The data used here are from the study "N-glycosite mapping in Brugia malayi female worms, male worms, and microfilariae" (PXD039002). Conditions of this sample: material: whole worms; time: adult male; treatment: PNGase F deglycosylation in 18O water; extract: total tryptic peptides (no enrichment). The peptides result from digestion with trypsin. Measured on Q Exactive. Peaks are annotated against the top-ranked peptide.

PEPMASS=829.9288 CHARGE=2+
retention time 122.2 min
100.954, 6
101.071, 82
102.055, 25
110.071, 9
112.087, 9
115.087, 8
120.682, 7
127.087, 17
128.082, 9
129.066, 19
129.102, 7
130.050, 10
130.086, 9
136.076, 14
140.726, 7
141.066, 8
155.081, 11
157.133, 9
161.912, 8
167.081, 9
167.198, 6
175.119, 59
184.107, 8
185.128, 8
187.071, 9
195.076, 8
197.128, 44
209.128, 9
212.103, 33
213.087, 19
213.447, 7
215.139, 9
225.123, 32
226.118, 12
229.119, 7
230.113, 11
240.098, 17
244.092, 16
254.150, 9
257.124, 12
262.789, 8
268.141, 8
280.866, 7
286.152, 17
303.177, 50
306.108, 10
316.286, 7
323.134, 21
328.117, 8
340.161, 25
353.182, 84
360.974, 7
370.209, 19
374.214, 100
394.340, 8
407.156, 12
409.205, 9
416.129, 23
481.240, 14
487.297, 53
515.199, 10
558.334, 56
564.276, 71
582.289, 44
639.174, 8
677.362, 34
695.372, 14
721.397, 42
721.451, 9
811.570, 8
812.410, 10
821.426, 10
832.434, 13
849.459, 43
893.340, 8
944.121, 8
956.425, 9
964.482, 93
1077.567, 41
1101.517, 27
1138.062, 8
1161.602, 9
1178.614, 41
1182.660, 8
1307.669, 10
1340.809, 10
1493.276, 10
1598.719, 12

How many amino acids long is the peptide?
14 residues in total.

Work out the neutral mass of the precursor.
Neutral mass = 2 × (m/z − 1.00728) = 1657.843 Da.

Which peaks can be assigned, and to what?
{"y1 +R": 175.12, "y2 +Q": 303.18, "y3 +A": 374.21, "y4 +L": 487.30, "y5 +A": 558.33, "y6 +Y": 721.40, "y7 +Q": 849.46, "y8 +D": 964.48, "y9 +L": 1077.57, "y10 +T": 1178.61, "b2 +[-17.0265]-QL": 225.12, "b3 +Q": 353.18, "b4 +Q": 481.24, "b5 +T": 582.29, "b6 +L": 695.37, "b9 +DQY": 1101.52, "y2-NH3": 286.15, "y7-NH3": 832.43, "b5-H2O": 564.28, "b6-H2O": 677.36, "a2": 197.13, "AL-CO internal": 157.13, "AL internal": 185.13, "QT-H2O internal": 212.10, "TL internal": 215.14, "LD internal": 229.12, "QT internal": 230.11, "DQ internal": 244.09, "QQ internal": 257.12, "LQQ internal": 370.21, "DQY internal": 407.16, "imm(Q)": 101.07, "imm(R-NH3)": 112.09, "imm(Y)": 136.08}

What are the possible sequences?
{"[-17.0265]-QLQQTLDQYALAQR": 0.99}

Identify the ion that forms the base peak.
mz=374.214; ion=y3; description=the last 3 residues (AQR), charge 1+

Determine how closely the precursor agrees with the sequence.
Calculation gives m/z 829.9285, hence an error of +0.4 ppm.